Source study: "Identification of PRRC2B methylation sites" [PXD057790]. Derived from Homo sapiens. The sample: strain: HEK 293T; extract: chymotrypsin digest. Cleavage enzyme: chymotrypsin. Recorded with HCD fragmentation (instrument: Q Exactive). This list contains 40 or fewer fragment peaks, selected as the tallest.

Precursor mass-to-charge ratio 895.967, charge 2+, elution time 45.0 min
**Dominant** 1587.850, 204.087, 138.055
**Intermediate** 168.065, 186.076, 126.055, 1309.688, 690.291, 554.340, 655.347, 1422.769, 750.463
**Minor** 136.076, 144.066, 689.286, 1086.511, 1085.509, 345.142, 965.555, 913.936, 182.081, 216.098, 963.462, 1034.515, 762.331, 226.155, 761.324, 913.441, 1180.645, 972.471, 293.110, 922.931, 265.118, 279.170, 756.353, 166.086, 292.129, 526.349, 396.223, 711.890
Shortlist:
  GLRGGLPVSQSQEIF plus O-linked sugar of composition HexNAc1 (+203.079 Da), site not determined 90%
What each peak is:
y1 166.086
y2 279.170
y9 1034.515
b6 554.340
b8 750.463
b10 965.555
b12 1180.645
b13 1309.688
b13(2+) 655.347
b14 1422.769
b14(2+) 711.890
a6 526.349
HexNAc fragment 138.055
HexNAc fragment 144.066
HexNAc-2H2O 168.065
HexNAc-H2O 186.076
HexNAc 204.087
Y0 1587.850
int. SQ 216.098
int. SQE 345.142